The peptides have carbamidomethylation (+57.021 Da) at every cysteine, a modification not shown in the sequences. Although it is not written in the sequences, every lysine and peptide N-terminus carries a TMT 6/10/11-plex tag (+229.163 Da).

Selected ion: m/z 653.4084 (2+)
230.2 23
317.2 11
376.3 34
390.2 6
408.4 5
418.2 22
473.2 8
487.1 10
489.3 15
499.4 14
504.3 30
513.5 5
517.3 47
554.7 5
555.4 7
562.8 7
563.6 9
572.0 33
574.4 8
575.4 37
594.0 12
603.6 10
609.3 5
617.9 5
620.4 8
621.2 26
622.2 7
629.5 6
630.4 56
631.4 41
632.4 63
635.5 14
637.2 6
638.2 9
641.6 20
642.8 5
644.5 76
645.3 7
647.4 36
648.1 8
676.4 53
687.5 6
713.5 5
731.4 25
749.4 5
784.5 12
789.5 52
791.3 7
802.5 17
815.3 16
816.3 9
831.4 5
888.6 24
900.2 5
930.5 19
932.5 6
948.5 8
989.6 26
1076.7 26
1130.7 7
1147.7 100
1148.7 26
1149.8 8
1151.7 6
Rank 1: STVLTAQK (near certain, 99%)
Mods: only the fixed ones
Monoisotopic mass: 1304.8069 Da
Bond coverage: 7 of 7
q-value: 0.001
Peak identities: 317.2 (b1), 376.3 (y1), 390.2 (a2), 418.2 (b2), 489.3 (a3), 499.4 (b3-H2O), 504.3 (y2), 517.3 (b3), 575.4 (y3), 630.4 (b4), 644.5 (precursor-H2O 2+), 676.4 (y4), 713.5 (b5-H2O), 731.4 (b5), 784.5 (b6-H2O), 789.5 (y5), 802.5 (b6), 888.6 (y6), 930.5 (b7), 989.6 (y7)

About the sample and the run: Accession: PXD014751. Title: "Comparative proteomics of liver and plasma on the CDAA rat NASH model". Taxonomy: Rattus norvegicus. Sample details: strain: Han Wistar (RjHan:WI); time: 12 weeks on diet; diet: CDAA and CSAA animals mixed in one TMT plex. Protease: trypsin. Fragment spectra were generated by CID and measured on Orbitrap Fusion Lumos. Expect fragment mass errors of up to 0.5 m/z.